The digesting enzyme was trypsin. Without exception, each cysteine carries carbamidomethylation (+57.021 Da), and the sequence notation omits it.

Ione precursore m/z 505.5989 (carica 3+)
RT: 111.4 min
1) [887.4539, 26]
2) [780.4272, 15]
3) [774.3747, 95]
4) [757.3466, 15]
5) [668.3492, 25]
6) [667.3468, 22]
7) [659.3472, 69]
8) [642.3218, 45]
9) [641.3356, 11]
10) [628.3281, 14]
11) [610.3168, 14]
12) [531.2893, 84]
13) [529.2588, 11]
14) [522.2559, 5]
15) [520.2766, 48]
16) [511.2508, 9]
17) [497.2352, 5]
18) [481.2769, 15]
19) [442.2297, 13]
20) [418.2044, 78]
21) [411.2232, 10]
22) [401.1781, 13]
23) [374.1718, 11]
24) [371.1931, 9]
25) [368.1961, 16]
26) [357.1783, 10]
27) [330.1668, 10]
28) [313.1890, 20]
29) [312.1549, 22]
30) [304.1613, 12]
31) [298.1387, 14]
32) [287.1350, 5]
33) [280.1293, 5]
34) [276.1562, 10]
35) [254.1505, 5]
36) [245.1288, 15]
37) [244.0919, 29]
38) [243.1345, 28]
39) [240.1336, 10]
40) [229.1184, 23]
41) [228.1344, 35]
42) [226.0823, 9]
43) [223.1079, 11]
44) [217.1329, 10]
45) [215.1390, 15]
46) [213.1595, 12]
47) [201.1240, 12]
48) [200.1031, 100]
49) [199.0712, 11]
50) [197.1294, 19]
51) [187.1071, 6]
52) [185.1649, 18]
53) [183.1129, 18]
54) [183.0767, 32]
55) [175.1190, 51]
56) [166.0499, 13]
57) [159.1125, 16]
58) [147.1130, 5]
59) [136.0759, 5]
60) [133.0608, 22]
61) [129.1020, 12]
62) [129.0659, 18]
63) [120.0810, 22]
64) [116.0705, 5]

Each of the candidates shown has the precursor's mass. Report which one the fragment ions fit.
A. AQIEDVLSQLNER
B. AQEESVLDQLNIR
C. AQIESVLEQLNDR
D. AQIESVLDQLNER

Answer: D
Count the b and y ions that match: 8 for A, 2 for B, 8 for C and 12 for D.

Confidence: 99%
Identified fragments: y1 = 175.1190 | y2 = 304.1613 | y3 = 418.2044 | y4 = 531.2893 | y5 = 659.3472 | y6 = 774.3747 | y7 = 887.4539 | b2 = 200.1031 | b3 = 313.1890 | b4 = 442.2297 | b5 = 529.2588 | b6 = 628.3281 | y2-NH3 = 287.1350 | y3-NH3 = 401.1781 | y5-H2O = 641.3356 | y5-NH3 = 642.3218 | y6-NH3 = 757.3466 | b2-NH3 = 183.0767 | b5-H2O = 511.2508 | b6-H2O = 610.3168 | internal SV-CO = 159.1125 | internal VL-CO = 185.1649 | internal SV = 187.1071 | internal LD-CO = 201.1240 | internal VL = 213.1595 | internal IE-CO = 215.1390 | internal LN = 228.1344 | internal LD = 229.1184 | internal IE = 243.1345 | internal DQ = 244.0919 | internal IES-H2O = 312.1549 | internal IES = 330.1668 | internal LDQ = 357.1783 | internal QIE = 371.1931